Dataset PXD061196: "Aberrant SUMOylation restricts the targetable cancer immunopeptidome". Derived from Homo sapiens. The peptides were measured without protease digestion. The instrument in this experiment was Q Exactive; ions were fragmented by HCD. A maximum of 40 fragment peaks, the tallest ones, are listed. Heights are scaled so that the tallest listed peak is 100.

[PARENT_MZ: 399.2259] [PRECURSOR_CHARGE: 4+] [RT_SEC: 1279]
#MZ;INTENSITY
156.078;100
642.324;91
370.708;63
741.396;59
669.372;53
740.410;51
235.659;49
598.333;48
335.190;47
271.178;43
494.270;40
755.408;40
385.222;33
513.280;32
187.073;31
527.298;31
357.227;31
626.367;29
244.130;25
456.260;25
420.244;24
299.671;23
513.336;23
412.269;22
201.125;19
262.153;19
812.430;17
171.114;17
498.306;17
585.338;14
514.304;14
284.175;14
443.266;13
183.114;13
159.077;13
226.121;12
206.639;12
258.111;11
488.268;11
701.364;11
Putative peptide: DLRAVNAVIQPMGPL - very likely
Monoisotopic mass: 1592.8708 Da; Mass error: +2.3 ppm; Explained intensity: 28%; Cleavages seen: 5 of 14; Stretches of unproven order: D1-R3, V5-N6, I9-L15
Peak annotations:
201.13 → a2
335.19 → b6²⁺
357.23 → a3
370.71 → b7²⁺
385.22 → b3
420.24 → b8²⁺
456.26 → b4
669.37 → b6
740.41 → b7